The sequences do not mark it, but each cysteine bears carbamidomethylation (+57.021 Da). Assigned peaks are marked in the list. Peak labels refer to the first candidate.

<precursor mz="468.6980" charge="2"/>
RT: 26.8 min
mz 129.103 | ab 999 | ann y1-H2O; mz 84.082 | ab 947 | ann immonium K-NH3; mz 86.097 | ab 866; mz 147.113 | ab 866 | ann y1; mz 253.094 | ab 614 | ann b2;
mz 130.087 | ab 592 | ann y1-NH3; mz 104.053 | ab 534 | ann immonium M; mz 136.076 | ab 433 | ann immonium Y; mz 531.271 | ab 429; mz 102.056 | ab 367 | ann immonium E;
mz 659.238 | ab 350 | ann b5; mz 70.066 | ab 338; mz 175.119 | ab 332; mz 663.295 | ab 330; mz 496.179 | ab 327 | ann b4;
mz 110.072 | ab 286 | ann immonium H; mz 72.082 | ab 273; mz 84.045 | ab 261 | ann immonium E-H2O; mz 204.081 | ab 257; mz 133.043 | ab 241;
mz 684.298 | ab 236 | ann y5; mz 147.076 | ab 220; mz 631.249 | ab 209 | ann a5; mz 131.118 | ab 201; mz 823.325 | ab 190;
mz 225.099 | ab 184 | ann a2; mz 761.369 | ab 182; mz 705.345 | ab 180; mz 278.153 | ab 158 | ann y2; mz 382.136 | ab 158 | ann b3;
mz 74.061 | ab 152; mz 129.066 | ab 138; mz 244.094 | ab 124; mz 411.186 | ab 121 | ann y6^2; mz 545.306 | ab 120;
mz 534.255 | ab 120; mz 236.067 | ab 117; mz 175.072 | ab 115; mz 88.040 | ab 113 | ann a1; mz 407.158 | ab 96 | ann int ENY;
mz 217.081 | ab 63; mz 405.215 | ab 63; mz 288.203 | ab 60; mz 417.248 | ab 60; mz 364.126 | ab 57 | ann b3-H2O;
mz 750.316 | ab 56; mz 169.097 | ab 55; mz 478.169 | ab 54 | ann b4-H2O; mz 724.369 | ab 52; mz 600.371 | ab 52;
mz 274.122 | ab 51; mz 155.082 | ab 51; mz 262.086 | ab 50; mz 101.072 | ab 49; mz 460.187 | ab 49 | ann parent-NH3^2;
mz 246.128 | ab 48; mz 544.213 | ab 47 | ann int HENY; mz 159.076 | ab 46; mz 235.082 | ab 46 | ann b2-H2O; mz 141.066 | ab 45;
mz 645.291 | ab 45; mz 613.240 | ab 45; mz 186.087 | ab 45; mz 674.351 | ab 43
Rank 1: DHENYMK
Probability: 99%
Chemical formula: C39H57N11O14S
Monoisotopic mass: 935.3807 Da
Precursor mass error: +0.8 ppm
Share of listed intensity explained: 58%
Protein's organism: Mus musculus
Neutral mass: 935.381 Da
Residues the ladder does not order: none

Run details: This sample is of Mus musculus origin. Sample details: material: whole brain lysate immunoprecipitate; treatment: anti-Gαo IP, GDP; dose: 100 µM nucleotide; extract: gel plug in-gel tryptic digest. Protease used: trypsin. The measurements were made on Q Exactive Plus.